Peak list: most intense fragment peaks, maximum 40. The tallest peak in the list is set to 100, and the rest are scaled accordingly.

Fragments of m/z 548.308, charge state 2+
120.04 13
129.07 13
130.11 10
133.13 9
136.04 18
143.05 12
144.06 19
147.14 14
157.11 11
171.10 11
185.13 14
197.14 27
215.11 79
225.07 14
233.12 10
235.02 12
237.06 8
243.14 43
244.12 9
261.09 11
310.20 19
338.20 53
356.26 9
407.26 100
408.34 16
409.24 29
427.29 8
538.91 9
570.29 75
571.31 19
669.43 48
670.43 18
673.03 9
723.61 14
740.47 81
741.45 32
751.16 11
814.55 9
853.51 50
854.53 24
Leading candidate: ELLAVYPYK
Reliability: almost certain
Mods: none | Explained intensity: 77% | Bond coverage: 7 of 8 | From protein: Uncharacterized protein (Ccel_1141, B8HZZ8) | Position in protein: 19-27 | Species: Ruminiclostridium cellulolyticum | Precursor neutral mass: 1094.601 Da
Annotated peaks: y3+ = 407.26 | y6+ = 740.47 | a2+ = 215.11 | y4+ = 570.29 | b3-H2O+ = 338.20 | y7+ = 853.51 | y5+ = 669.43 | b2+ = 243.14 | y6+ isotope = 741.45 | b4-H2O+ = 409.24 | y7+ isotope = 854.53 | y4+ isotope = 571.31 | y2+ = 310.20 | Imm-Y = 136.04 | y5+ isotope = 670.43 | y3+ isotope = 408.34 | b2-H2O+ = 225.07 | y1+ = 147.14 | y1-H2O+ = 129.07 | b3+ = 356.26 | b4+ = 427.29

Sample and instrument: Recorded for this sample: organism: Ruminiclostridium cellulolyticum + Desulfovibrio vulgaris + Methanospirillum hungatei + Methanosaeta concilii; strain: H10 + Hildenborough + JF-1 + GP6; material: cells (quad-culture cell pellet); medium: modified VM medium with 10 g/L cellulose. Proteins were cut into peptides with trypsin. Instrument: LTQ Orbitrap Elite (fragmentation by HCD). Fragment tolerance: 0.5 m/z.